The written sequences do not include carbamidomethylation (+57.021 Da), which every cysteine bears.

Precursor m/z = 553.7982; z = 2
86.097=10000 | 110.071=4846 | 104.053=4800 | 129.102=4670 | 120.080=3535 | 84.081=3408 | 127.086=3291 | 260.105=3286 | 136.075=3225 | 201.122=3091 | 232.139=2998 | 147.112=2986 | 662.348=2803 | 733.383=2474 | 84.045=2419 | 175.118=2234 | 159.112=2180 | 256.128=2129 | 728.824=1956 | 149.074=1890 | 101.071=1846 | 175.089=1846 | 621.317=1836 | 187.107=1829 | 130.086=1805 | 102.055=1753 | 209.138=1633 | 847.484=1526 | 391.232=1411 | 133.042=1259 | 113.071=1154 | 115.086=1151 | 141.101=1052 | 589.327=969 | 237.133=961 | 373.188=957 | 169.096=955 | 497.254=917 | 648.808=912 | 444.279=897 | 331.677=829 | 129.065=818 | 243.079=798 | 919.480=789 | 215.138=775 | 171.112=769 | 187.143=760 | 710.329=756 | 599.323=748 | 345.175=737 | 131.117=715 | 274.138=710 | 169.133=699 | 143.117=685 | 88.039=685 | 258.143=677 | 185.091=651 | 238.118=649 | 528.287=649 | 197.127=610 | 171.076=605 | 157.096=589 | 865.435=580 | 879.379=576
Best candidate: VSSVAPSSPFK picked at isotope +1, 0.85
Molecular formula: C50H80N12O16
Explained intensity: 30%
Bonds covered: 6 of 10
Order not fixed by the main ion series: V1-S2, P6-S8, P9-F10
Ion assignments:
imm. K-NH3	84.081
imm. F	120.080
y1-H2O	129.102
y1-NH3	130.086
y1	147.112
a2	159.112
b2-H2O	169.096
b2	187.107
b3-H2O	256.128
internal-SVA	258.143
b3	274.138
y6^2+	331.677
internal-SSVA	345.175
y3	391.232
y6	662.348
y7	733.383
y9	919.480

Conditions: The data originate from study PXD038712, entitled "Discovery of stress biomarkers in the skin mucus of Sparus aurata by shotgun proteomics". Organism of origin: Sparus aurata. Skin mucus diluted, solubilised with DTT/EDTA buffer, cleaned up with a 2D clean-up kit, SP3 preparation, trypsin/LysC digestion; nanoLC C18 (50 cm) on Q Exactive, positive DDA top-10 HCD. Sample details: material: skin mucus; treatment: hypoxia. enzyme=trypsin. MS instrument: Q Exactive.